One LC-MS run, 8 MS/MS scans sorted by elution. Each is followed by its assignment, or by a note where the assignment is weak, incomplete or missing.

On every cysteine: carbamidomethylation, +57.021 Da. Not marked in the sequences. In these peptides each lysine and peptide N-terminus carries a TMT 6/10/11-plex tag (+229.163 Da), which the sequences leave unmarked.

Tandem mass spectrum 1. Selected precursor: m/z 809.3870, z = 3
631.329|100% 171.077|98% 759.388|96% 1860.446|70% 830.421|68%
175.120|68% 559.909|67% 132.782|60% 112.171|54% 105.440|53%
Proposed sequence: none found

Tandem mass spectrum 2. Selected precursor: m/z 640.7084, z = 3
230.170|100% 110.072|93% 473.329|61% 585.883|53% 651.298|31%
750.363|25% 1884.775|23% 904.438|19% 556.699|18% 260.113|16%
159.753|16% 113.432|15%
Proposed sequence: SSSCVPGVSKPK 90%
Mass error: -4.4 ppm
Organism: Danio rerio
Cleavage: one end was not made by the enzyme
Peaks accounted for: y2+ (473.329), y7++ (585.883), b4+ (651.298), b5+ (750.363), b7+ (904.438), tag ion (230.170)

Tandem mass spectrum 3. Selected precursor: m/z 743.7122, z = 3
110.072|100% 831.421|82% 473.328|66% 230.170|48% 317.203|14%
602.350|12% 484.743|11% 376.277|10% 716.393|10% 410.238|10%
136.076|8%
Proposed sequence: SWVNDHIEYMSYPK with an M+2 precursor 99%
Organism: Danio rerio
Peaks accounted for: y1+ (376.277), y2+ (473.328), b1+ (317.203), b3+ (602.350), b4+ (716.393), b5+ (831.421), b6++ (484.743), immonium H (110.072), immonium Y (136.076), tag ion (230.170)

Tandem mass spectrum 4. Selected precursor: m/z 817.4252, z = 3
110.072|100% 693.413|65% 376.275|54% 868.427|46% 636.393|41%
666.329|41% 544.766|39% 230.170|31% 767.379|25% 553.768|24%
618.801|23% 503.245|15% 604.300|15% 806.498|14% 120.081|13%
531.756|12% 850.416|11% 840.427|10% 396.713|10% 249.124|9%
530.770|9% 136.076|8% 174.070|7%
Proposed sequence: TYGDTTHTFVEYLGPYK 99%
Mass error: -1.4 ppm
Cleavage: one end was not made by the enzyme
Peaks accounted for: y1+ (376.275), y3+ (636.393), y4+ (693.413), y5+ (806.498), b4+ (666.329), b5+ (767.379), b6+ (868.427), b7++ (503.245), b8++ (553.768), b6-H2O+ (850.416), b8-H2O++ (544.766), a6+ (840.427), int TF (249.124), immonium H (110.072), immonium F (120.081), immonium Y (136.076), tag ion (230.170)

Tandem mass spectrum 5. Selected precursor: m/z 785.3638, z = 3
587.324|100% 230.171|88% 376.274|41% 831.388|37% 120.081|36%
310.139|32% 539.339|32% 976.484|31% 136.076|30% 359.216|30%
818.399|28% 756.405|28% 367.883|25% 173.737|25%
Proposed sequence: ELDEDGTCLDGYSFIFSR with an M+1 precursor 90%
Organism: Danio rerio
Peaks accounted for: y6+ (756.405), y8+ (976.484), b1+ (359.216), b3+ (587.324), b5+ (831.388), immonium F (120.081), immonium Y (136.076), tag ion (230.171)

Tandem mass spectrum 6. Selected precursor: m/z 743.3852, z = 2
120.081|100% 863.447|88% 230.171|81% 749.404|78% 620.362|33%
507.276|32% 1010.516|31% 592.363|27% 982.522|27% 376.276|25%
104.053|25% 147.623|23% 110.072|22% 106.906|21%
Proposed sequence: YNLENFMVIN 90%
Mass error: +1.5 ppm
Organism: Danio rerio
Cleavage: one end was not made by the enzyme
Peaks accounted for: b2+ (507.276), b3+ (620.362), b4+ (749.404), b5+ (863.447), b6+ (1010.516), a3+ (592.363), a6+ (982.522), immonium M (104.053), immonium F (120.081), tag ion (230.171)

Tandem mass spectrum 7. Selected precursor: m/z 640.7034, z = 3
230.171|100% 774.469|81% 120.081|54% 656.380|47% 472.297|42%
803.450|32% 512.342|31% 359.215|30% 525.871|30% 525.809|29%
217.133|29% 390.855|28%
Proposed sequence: ELPSFPFVPGKPF 90%
Mass error: -4.1 ppm
Organism: Danio rerio
Cleavage: one end was not made by the enzyme
Peaks accounted for: y5+ (774.469), b1+ (359.215), b2+ (472.297), b4+ (656.380), b5+ (803.450), int PGK (512.342), immonium F (120.081), tag ion (230.171)

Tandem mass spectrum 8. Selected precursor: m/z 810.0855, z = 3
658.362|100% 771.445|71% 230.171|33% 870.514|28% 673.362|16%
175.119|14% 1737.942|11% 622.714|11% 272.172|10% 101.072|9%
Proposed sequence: LEADLVQIQGEVDDAVQEAR with an M+1 precursor 85%
Peaks accounted for: y1+ (175.119), y6+ (673.362), b4+ (658.362), b5+ (771.445), b6+ (870.514), immonium Q (101.072), tag ion (230.171)

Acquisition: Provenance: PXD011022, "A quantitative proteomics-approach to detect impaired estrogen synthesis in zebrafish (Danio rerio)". Sample origin: Danio rerio. Sample details: material: liver; time: 21 days exposure. The digest was prepared with trypsin. Data were collected on Q Exactive.